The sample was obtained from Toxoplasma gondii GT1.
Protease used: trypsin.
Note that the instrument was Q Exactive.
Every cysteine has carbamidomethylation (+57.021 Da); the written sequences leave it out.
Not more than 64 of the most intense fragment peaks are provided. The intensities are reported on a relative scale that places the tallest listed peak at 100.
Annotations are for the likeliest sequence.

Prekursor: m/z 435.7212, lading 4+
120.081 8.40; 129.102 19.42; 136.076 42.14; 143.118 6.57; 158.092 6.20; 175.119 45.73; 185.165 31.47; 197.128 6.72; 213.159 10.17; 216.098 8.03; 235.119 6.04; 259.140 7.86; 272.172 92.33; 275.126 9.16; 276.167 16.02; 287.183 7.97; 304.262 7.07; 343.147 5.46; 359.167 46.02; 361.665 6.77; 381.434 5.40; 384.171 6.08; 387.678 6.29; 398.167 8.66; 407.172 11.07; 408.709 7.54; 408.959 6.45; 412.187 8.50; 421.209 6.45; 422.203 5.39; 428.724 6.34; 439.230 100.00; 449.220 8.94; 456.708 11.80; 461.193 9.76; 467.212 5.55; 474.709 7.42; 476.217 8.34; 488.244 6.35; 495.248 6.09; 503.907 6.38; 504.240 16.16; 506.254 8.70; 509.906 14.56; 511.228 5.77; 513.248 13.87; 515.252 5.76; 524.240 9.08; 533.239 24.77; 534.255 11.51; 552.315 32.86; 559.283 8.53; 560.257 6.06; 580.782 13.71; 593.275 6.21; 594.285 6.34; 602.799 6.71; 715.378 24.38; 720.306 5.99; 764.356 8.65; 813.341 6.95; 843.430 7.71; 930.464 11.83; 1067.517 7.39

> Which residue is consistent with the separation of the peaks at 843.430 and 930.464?
The spacing of 87.034 matches serine (S), whose residue mass is 87.032.

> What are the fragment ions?
y3 = 439.230 | y1 = 175.119 | imm. Y = 136.076 | y4 = 552.315 | a2 = 185.165 | y5 = 715.378 | b9-H2O^2 = 504.240 | y2 = 276.167 | y12^3 = 509.906 | b9^2 = 513.248 | y7 = 930.464 | b2 = 213.159 | int. HH = 275.126 | b8^2 = 449.220 | y12^2 = 764.356 | int. SQ = 216.098 | y2-NH3 = 259.140 | y6 = 843.430 | y8 = 1067.517 | y9^2 = 602.799 | y9-NH3^2 = 594.285 | y1-NH3 = 158.092 | y3-NH3 = 422.203

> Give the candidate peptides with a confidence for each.
IVGEHHHSQYIYTR - 0.99

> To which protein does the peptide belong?
40S ribosomal protein S25 (TGGT1_231140, S7V273), residues 144 to 157.

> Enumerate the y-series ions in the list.
y1, y2, y3, y4, y5, y6, y7, y8, y9 and y12.